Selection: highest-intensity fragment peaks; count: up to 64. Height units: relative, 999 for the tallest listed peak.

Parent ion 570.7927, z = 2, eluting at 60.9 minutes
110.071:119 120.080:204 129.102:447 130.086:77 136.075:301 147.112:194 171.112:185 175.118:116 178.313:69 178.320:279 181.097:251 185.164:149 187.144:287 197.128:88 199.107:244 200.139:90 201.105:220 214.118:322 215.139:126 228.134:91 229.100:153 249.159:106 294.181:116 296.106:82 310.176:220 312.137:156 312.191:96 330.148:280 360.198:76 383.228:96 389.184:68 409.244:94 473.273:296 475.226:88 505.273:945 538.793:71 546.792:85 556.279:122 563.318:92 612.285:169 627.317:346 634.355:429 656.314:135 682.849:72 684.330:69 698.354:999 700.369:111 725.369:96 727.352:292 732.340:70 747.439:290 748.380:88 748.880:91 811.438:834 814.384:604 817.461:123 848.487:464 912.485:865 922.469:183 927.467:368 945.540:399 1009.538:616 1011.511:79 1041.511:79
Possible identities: {"MPTLAAM(+15.99)VYK": "fair, 75%", "MPTIAAM(+15.99)VYK": "speculative, 25%"}
Precursor neutral mass: 1139.571 Da
What each peak is under the best match: 698.35 -> y6, 505.27 -> y9²⁺, 912.49 -> y8, 811.44 -> y7, 1009.54 -> y9, 848.49 -> y8-CH4SO, 129.10 -> y1-H2O, 634.36 -> y6-CH4SO, 945.54 -> y9-CH4SO, 627.32 -> y5, 136.08 -> imm. Y, 473.27 -> y9-CH4SO²⁺, 747.44 -> y7-CH4SO, 187.14 -> internal-TL-CO, 330.15 -> b3, 181.10 -> internal-PT-H2O, 199.11 -> internal-PT, 310.18 -> y2, 201.11 -> a2, 147.11 -> y1, 171.11 -> internal-PT-CO, 312.14 -> b3-H2O, 229.10 -> b2, 215.14 -> internal-TL, 556.28 -> y4, 294.18 -> internal-PTL-H2O, 383.23 -> internal-PTLA, 312.19 -> internal-PTL, 409.24 -> y3, 563.32 -> y5-CH4SO, 197.13 -> internal-TL-H2O, 130.09 -> y1-NH3, 538.79 -> precursor-CH4SO²⁺, 732.34 -> b7, 389.18 -> internal-AAM(+15.99)V

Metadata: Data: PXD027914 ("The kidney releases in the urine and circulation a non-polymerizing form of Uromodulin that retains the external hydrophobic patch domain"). The study asks whether a non-polymerizing form of uromodulin that keeps the external hydrophobic patch (THP+EHP) exists in urine and serum. Uromodulin was immunoprecipitated from human urine (after removing polymerizing THP) or from serum and digested with trypsin or chymotrypsin to map its C terminus by LC-MS/MS with different fragmentation modes. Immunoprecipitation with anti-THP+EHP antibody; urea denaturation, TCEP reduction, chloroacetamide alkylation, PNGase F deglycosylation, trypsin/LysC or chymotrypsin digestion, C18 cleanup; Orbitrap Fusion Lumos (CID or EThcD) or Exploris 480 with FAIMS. Conditions of this sample: organism: Homo sapiens; method: Orbitrap Fusion Lumos, trypsin digest, EThcD. Enzyme: trypsin. Fragmentation used: HCD.